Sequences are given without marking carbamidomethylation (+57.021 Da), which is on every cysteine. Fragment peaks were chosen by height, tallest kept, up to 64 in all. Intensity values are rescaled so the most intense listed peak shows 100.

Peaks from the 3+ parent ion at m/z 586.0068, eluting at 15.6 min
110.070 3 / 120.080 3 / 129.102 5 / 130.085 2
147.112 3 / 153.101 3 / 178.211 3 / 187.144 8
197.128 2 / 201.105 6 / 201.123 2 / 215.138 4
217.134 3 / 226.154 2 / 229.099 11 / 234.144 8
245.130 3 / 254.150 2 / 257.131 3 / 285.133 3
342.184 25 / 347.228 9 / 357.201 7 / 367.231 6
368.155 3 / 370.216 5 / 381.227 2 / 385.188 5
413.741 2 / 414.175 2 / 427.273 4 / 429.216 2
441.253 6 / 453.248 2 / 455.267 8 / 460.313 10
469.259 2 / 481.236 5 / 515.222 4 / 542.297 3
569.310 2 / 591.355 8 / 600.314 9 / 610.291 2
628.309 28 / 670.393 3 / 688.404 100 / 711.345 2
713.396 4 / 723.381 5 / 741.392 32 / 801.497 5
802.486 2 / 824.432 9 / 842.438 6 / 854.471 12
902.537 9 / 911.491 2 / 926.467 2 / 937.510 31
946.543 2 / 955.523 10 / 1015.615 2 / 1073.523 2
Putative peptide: LTEHFIITLPMLLSK (99%)
Molecular formula: C83H138N18O21S
Matched intensity: 83%
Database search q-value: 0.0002
Precursor neutral mass: 1754.999 Da
Assignments:
m/z 110.070: imm H
m/z 120.080: imm F
m/z 129.102: y1-H2O
m/z 130.085: y1-NH3
m/z 147.112: y1
m/z 187.144: a2
m/z 197.128: b2-H2O
m/z 201.105: PM-CO internal
m/z 201.123: LS internal
m/z 215.138: b2
m/z 217.134: ML-CO internal
m/z 229.099: PM internal
m/z 234.144: y2
m/z 245.130: ML internal
m/z 285.133: HF internal
m/z 342.184: LPM internal
m/z 347.228: y3
m/z 368.155: TEH internal
m/z 414.175: EHF internal
m/z 453.248: a4
m/z 455.267: LPML internal
m/z 460.313: y4
m/z 469.259: b8-H2O(2+)
m/z 481.236: b4
m/z 515.222: TEHF internal
m/z 542.297: PMLLS internal
m/z 591.355: y5
m/z 600.314: a5
m/z 610.291: b5-H2O
m/z 628.309: b5
m/z 670.393: y6-H2O
m/z 688.404: y6
m/z 713.396: a6
m/z 723.381: b6-H2O
m/z 741.392: b6
m/z 801.497: y7
m/z 854.471: b7
m/z 902.537: y8
m/z 937.510: b8-H2O
m/z 955.523: b8
m/z 1015.615: y9

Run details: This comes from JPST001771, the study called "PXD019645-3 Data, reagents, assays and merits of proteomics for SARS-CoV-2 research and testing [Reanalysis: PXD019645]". Sample conditions: material: cells. The protease used was trypsin. What were the spectra measured on? Orbitrap Fusion Lumos.